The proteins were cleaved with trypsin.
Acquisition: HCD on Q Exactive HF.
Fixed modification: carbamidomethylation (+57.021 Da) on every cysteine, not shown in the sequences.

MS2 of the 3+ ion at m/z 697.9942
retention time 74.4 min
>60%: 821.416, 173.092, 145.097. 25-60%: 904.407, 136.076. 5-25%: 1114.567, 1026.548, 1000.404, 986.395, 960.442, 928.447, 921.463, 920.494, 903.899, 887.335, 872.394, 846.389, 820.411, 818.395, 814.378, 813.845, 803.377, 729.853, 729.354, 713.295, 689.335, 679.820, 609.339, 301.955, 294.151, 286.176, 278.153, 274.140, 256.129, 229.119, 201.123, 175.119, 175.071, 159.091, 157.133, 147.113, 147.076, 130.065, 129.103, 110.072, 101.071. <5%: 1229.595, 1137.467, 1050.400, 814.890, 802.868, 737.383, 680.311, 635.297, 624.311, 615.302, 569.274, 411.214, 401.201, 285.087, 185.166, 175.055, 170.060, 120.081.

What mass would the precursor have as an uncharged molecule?
Mass (neutral) 2090.961 Da, computed as (m/z − 1.00728) × 3.

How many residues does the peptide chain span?
19 amino acid residues.

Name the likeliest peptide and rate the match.
  TALDSM[Oxidation]VEDGHVPDSSLFR 99%

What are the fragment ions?
175.119 y1; 609.339 y5; 821.416 y7; 411.214 y7++; 920.494 y8; 1114.567 y10; 1229.595 y11; 615.302 y11++; 679.820 y12++; 729.354 y13++; 802.868 y14++; 846.389 y15++; 903.899 y16++; 960.442 y17++; 173.092 b2; 286.176 b3; 401.201 b4; 928.447 y17-CH4SO++; 145.097 a2; 147.076 internal-SS-CO; 175.071 internal-SS; 201.123 internal-SL; 229.119 internal-LD; 110.072 immonium H; 120.081 immonium F; 729.853 y13++ iso1; 803.377 y14++ iso1; 904.407 y16++ iso1